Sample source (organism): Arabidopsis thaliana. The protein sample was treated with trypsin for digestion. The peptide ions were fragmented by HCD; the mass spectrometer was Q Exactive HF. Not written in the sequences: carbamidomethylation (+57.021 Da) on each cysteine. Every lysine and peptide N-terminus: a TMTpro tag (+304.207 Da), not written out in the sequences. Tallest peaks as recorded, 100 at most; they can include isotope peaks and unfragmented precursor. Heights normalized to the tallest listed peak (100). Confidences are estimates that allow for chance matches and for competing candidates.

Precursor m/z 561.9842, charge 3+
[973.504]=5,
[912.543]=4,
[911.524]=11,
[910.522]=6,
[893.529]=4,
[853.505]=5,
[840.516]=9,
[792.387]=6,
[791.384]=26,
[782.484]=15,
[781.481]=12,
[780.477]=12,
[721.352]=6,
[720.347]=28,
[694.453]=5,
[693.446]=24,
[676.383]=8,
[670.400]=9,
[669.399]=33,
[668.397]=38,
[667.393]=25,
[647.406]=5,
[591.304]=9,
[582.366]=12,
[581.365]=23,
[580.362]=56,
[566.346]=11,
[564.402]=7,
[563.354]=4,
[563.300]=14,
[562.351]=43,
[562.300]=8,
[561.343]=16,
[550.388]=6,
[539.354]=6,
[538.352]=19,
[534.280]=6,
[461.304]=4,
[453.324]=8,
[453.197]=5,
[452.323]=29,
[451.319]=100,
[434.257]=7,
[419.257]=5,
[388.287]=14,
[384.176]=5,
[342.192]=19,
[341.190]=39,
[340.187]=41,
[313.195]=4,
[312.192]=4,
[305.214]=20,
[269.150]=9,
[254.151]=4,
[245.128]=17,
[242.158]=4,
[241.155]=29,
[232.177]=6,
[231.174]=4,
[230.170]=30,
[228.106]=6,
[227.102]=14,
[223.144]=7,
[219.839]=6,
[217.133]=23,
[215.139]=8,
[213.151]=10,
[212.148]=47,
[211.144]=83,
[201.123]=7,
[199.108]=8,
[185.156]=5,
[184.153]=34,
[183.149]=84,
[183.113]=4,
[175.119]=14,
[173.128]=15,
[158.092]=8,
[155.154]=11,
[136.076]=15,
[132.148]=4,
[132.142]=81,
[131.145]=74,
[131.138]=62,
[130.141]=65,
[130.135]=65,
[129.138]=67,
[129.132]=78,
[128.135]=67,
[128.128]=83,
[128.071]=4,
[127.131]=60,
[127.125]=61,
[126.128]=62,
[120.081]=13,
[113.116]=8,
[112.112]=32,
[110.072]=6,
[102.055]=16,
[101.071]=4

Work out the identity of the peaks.
y1 451.319, y2 580.362, y3 693.446, y4 780.477, b1 419.257, b2 534.280, b3 591.304, b4 720.347, b5 791.384, y2-H2O 562.351, imm E 102.055, intact tag 305.214, reporter ion 126.128, reporter ion 127.125, reporter ion 127.131, reporter ion 128.128, reporter ion 128.135, reporter ion 129.132, reporter ion 129.138, reporter ion 130.135, reporter ion 130.141, reporter ion 131.138, reporter ion 131.145, reporter ion 132.142, reporter ion 132.148, y1 isotope 452.323, y1 2nd isotope 453.324, y2-H2O isotope 563.354, y2 isotope 581.365, y2 2nd isotope 582.366, y3 isotope 694.453, b4 isotope 721.352, y4 isotope 781.481, b5 isotope 792.387

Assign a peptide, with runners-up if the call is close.
NDGEAISIEK, probability 0.99

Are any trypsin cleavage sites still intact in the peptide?
Missed cleavages: none.

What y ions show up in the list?
y1, y2, y3 and y4.